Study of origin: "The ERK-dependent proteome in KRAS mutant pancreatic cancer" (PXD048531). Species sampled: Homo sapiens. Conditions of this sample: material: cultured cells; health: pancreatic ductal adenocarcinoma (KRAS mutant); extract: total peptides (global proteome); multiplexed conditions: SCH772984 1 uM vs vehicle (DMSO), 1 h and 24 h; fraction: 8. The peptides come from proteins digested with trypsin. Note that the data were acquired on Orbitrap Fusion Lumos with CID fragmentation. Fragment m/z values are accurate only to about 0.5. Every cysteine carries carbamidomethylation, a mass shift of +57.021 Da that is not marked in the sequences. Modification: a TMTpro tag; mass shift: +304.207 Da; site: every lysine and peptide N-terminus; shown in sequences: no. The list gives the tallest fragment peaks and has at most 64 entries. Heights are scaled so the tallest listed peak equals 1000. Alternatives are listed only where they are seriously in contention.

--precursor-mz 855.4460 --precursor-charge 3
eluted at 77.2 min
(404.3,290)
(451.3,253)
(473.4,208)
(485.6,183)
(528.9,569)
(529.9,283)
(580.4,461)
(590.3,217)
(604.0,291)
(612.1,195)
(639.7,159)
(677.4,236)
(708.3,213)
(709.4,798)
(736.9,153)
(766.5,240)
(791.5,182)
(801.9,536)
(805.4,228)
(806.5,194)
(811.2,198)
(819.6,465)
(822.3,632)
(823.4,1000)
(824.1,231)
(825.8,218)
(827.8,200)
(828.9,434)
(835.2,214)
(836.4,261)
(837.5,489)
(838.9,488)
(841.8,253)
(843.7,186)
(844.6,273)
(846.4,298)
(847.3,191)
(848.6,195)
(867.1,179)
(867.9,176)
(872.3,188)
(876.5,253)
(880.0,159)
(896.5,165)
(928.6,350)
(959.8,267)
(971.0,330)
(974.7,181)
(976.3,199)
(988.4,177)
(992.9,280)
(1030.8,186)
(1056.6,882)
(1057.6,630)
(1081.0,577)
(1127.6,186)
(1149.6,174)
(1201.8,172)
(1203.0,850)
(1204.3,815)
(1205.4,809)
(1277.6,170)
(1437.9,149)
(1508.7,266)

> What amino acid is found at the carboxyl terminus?
Lysine, K.

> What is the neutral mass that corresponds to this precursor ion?
2563.316 Da, found by subtracting 1.00728 from the m/z and multiplying the difference by 3.

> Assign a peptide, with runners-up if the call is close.
1. VWSQACLGACAPHLEEK 99%

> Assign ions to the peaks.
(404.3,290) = b1
(451.3,253) = y1
(473.4,208) = ?
(485.6,183) = ?
(528.9,569) = y6(2+)
(529.9,283) = ?
(580.4,461) = y2
(590.3,217) = b2
(604.0,291) = b8(2+)
(612.1,195) = ?
(639.7,159) = ?
(677.4,236) = b3
(708.3,213) = y10(2+)
(709.4,798) = y3
(736.9,153) = ?
(766.5,240) = ?
(791.5,182) = ?
(801.9,536) = ?
(805.4,228) = b4
(806.5,194) = ?
(811.2,198) = ?
(819.6,465) = ?
(822.3,632) = y4
(823.4,1000) = ?
(824.1,231) = ?
(825.8,218) = ?
(827.8,200) = ?
(828.9,434) = ?
(835.2,214) = ?
(836.4,261) = ?
(837.5,489) = ?
(838.9,488) = ?
(841.8,253) = ?
(843.7,186) = ?
(844.6,273) = ?
(846.4,298) = ?
(847.3,191) = ?
(848.6,195) = ?
(867.1,179) = ?
(867.9,176) = ?
(872.3,188) = ?
(876.5,253) = b5
(880.0,159) = ?
(896.5,165) = ?
(928.6,350) = b14(2+)
(959.8,267) = ?
(971.0,330) = ?
(974.7,181) = ?
(976.3,199) = ?
(988.4,177) = y15(2+)
(992.9,280) = b15(2+)
(1030.8,186) = ?
(1056.6,882) = y6
(1057.6,630) = ?
(1081.0,577) = y16(2+)
(1127.6,186) = y7
(1149.6,174) = b7
(1201.8,172) = ?
(1203.0,850) = ?
(1204.3,815) = ?
(1205.4,809) = ?
(1277.6,170) = b9
(1437.9,149) = ?
(1508.7,266) = b11

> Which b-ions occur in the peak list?
b1, b2, b3, b4, b5, b7, b8, b9, b11, b14 and b15.

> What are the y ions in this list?
y1, y2, y3, y4, y6, y7, y10, y15 and y16.

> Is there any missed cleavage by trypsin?
Zero.